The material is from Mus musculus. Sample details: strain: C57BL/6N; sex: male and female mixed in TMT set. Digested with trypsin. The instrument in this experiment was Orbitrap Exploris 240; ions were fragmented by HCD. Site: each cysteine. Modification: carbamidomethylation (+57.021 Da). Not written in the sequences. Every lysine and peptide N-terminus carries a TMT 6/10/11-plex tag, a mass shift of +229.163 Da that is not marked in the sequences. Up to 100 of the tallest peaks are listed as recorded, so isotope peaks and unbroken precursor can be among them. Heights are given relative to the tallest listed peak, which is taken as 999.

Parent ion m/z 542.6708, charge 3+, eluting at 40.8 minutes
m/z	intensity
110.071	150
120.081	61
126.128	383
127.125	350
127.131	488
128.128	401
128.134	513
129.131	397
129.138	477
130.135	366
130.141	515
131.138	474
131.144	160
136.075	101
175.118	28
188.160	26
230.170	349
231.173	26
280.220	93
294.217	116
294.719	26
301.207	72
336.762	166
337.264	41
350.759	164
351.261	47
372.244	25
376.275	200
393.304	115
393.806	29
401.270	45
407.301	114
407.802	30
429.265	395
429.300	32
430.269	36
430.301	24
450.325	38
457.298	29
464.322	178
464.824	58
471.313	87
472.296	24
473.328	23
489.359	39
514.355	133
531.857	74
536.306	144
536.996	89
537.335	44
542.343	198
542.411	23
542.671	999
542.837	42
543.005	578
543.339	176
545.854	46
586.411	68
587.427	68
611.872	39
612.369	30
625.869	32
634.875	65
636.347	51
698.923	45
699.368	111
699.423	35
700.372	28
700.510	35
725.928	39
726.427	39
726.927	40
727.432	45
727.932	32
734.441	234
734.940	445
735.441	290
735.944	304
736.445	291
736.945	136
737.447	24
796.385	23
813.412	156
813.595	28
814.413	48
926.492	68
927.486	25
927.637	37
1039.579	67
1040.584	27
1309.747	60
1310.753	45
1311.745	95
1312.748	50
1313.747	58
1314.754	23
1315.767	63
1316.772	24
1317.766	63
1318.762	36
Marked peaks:
reporter ion 126.13
reporter ion 127.13
reporter ion 127.13
reporter ion 128.13
reporter ion 128.13
reporter ion 129.13
reporter ion 129.14
reporter ion 130.14
reporter ion 130.14
reporter ion 131.14
reporter ion 131.14
imm(Y) 136.08
cleaved tag 230.17
cleaved tag M+1 231.17
b1^2 294.22
b1^2 M+1 294.72
b2^2 350.76
b2^2 M+1 351.26
y1 376.28
b3^2 407.30
b3^2 M+1 407.80
b4^2 464.32
b4^2 M+1 464.82
y2 536.31
prec-NH3^3 537.00
prec-NH3^3 M+1 537.34
prec^3 542.67
prec^3 M+1 543.01
prec^3 M+2 543.34
b5^2 545.85
b1 587.43
b6^2 625.87
y3 699.37
y3 M+1 700.37
b2 700.51
y4-NH3 796.39
y4 813.41
b3 813.60
y4 M+1 814.41
y5 926.49
b4 927.64
y6 1039.58
y6 M+1 1040.58
Proposed peptide: KLLNYCK - confident
Chemical formula: C66[13C]12H131N14[15N]3O17S | Calculated monoisotopic mass: 1624.9943 Da | Backbone bonds with an ion: 6 of 6 | Protein match: Aldo-keto reductase family 1, member C19 (Akr1c19, G3X9Y6) | Position in protein: 201-207 | Observed mass: 1624.991 Da | Residues the ladder does not order: none